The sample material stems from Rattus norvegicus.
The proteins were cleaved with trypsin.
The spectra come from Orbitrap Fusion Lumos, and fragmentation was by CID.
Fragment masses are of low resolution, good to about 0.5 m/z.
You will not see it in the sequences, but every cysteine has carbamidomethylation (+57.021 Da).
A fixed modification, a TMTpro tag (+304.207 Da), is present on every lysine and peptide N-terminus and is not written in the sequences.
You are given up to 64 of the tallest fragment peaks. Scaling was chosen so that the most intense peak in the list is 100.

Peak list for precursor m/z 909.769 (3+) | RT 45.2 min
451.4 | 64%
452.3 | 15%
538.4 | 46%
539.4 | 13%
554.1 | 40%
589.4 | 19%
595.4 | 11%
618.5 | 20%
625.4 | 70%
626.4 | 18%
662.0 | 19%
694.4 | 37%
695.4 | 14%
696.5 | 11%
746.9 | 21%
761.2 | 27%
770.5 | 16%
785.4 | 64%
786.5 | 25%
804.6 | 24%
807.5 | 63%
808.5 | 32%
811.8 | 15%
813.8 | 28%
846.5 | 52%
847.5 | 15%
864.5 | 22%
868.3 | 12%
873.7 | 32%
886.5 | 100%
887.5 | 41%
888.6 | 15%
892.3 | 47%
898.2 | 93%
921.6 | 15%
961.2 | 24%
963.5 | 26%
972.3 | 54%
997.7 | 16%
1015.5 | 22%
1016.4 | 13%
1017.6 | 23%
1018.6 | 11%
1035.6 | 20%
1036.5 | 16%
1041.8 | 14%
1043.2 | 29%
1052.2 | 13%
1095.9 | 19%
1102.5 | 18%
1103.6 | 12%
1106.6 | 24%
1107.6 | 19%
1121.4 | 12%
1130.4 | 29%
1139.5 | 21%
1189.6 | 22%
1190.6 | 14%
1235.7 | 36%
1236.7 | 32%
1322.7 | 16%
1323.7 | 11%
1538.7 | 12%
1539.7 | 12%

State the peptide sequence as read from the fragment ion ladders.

For precursor m/z 909.769 and charge 3+: neutral mass 2726.285 Da.

y ions: C-terminus first, starting mass water plus a proton (19.018):
y1 451.4: +432.4 = K(+304.21)
y2 538.4: +87.0 = S
y3 625.4: +87.0 = S
y4 785.4: +160.0 = C(+57.02)
y5 886.5: +101.1 = T
y6 1015.5: +129.0 = E
y7 1102.5: +87.0 = S
y8 1189.6: +87.1 = S
MH+ - last y ion: 1537.7 = a gap, left open

From a start of one proton (1.007), the b ions read from the N-terminal end:
b(n) 694.4: +693.4 = a gap, left open
b(n) 807.5: +113.1 = L/I
b(n) 864.5: +57.0 = G
b(n) 1035.6: +171.1 = a gap (could be G + N, in either order)
b(n) 1106.6: +71.0 = A
b(n) 1235.7: +129.1 = E
b(n) 1322.7: +87.0 = S
b(n) 1538.7: +216.0 = a gap (could be D + T, or E + S, in either order)

The steps fix [693.4 Da]LG[171.1 Da]AES[216.0 Da]SSETCSSK, where a mass stands for residues that they leave open. Leu and Ile weigh the same, so both are written L.

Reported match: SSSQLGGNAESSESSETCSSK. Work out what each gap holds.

693.4 = [TMTpro]-SSSQ (calculated 693.362)
171.1 = GN (calculated 171.064)
216.0 = SE (calculated 216.075)
Its calculated mass is 2726.280 Da, and the precursor gives 2726.285.

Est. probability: 99%
Fragment assignments: {"y1+": 451.4, "y1+ M+1": 452.3, "y2+": 538.4, "y2+ M+1": 539.4, "b9++": 554.1, "y8++": 595.4, "b10++": 618.5, "y3+": 625.4, "y3+ M+1": 626.4, "b11++": 662.0, "b4+": 694.4, "b4+ M+1": 695.4, "y11++": 746.9, "y4+": 785.4, "y4+ M+1": 786.5, "b14-H2O++": 804.6, "b5+": 807.5, "b5+ M+1": 808.5, "y12++": 811.8, "b6-H2O+": 846.5, "b6-H2O+ M+1": 847.5, "b6+": 864.5, "y5+": 886.5, "y5+ M+1": 887.5, "b16++ or b7+": 921.6, "y16++": 961.2, "b17++": 972.3, "y6+": 1015.5, "y6+ M+1": 1016.4, "y17++ or b8-H2O+": 1017.6, "b8+": 1035.6, "b8+ M+1": 1036.5, "b18++": 1052.2, "y7+": 1102.5, "y7+ M+1": 1103.6, "b9+": 1106.6, "b9+ M+1": 1107.6, "y8+": 1189.6, "y8+ M+1": 1190.6, "b10+": 1235.7, "b10+ M+1": 1236.7, "b11+": 1322.7, "b11+ M+1": 1323.7, "b13+": 1538.7, "b13+ M+1": 1539.7}